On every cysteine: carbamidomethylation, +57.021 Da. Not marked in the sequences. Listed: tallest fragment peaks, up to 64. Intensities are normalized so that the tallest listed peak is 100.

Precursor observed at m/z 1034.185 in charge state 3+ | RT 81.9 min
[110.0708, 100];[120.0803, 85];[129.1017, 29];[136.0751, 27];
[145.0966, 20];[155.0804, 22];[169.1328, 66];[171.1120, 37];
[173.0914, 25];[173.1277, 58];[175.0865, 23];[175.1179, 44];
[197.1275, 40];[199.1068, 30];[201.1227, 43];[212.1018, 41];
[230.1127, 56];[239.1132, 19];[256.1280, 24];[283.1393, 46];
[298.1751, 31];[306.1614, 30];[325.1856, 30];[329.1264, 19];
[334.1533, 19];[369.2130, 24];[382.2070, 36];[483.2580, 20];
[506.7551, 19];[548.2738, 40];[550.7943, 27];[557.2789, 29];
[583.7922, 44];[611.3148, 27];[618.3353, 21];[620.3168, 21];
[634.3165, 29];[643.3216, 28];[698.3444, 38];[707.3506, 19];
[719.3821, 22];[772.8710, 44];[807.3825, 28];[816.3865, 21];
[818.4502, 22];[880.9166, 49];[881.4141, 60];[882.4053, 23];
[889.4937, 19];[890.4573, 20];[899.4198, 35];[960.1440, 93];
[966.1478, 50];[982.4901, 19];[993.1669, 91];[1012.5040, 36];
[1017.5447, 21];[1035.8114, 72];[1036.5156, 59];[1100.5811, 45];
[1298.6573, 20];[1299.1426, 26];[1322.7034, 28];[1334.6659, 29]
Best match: TPVANQSSNLTATQMSFPVQGVHTVAQTVS 0.90
PTMs: none; Molecular formula: C132H214N38O46S; Share of listed intensity explained: 31%; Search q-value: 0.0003; Protein: AT-rich interactive domain-containing protein 2 (ARID2, Q68CP9); Location: 653-682; Species: Homo sapiens; Measured neutral mass: 3099.533 Da; Cleavage: one end was not made by the enzyme
Ion assignments: 306.1614 = y3, 1322.7034 = y13, 199.1068 = b2, 298.1751 = b3, 369.2130 = b4, 483.2580 = b5, 611.3148 = b6, 698.3444 = b7, 899.4198 = b9, 1012.5040 = b10, 1036.5156 = y20-NH3 2+, 881.4141 = b9-H2O, 171.1120 = a2, 325.1856 = internal-PVQ, 382.2070 = internal-PVAN, 618.3353 = internal-PVQGVH, 110.0708 = Imm-H, 120.0803 = Imm-F

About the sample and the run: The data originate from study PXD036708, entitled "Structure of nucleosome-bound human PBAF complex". Source species: Homo sapiens. Conditions of this sample: strain: Expi293F; material: purified recombinant PBAF complex bound to acetylated nucleosome; treatment: DSS cross-linking with ADP-BeF3. The digesting enzyme was trypsin. The peptide ions were fragmented by HCD; the mass spectrometer was Q Exactive.